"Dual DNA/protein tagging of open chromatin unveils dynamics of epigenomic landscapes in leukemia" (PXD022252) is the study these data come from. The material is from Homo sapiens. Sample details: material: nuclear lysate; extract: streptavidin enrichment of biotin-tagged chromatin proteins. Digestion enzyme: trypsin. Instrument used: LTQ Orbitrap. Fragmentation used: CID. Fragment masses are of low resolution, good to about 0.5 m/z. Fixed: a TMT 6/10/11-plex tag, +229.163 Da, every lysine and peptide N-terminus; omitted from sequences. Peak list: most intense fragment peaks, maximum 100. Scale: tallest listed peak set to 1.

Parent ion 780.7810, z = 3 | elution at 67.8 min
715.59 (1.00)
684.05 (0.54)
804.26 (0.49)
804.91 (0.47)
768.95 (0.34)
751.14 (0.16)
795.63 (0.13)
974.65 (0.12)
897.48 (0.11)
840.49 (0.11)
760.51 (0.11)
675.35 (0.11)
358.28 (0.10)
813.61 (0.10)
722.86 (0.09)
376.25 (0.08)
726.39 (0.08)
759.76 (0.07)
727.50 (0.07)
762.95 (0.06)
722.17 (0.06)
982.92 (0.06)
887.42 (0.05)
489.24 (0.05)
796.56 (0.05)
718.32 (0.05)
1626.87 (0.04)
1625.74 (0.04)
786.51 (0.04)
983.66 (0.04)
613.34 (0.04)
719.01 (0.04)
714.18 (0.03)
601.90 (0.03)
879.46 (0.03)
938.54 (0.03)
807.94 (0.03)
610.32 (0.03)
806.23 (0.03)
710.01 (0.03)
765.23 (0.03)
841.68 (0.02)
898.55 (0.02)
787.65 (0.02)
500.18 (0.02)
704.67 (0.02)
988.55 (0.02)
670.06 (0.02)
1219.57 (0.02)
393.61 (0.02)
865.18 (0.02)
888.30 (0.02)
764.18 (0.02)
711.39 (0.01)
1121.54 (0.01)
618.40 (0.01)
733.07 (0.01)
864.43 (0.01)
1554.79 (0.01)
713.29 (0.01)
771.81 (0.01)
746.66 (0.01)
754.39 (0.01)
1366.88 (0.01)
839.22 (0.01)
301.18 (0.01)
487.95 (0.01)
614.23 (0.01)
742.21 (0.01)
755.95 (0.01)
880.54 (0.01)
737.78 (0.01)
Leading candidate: AAGALLNGPPQFSTAPEIK (very high, 99%)
Precursor mass error: -1.8 ppm | Bond coverage: 12 of 18 | Protein: CCR4-NOT transcription complex subunit 3 (CNOT3, O75175) | Position in protein: 517-535 | Stretches of unproven order: A1-A4, P9-Q11, P16-E17
Interpreted peaks:
y(1)	376.25
y(2)	489.24
y(4)	715.59
y(5)	786.51
y(6)	887.42
y(7)	974.65
y(11)++	722.86
y(12)++	751.14
y(13)++	807.94
b(4)	500.18
b(5)	613.34
b(6)	726.39
b(7)	840.49
b(8)	897.48
b(11)++	610.32
b(12)++	684.05
b(14)	1554.79
b(15)	1625.74
b(15)++	813.61
b(18)++	982.92
b(8)-H2O	879.46
b(13)-H2O++	718.32
b(14)-H2O++	768.95
b(15)-H2O++	804.26
y(1)-H2O or y(4)++	358.28
b(12)-H2O++ or b(12)-NH3++	675.35
b(5) isotope	614.23
y(5) isotope	787.65
b(7) isotope	841.68
b(8)-H2O isotope	880.54
y(6) isotope	888.30
b(8) isotope	898.55
b(15) isotope	1626.87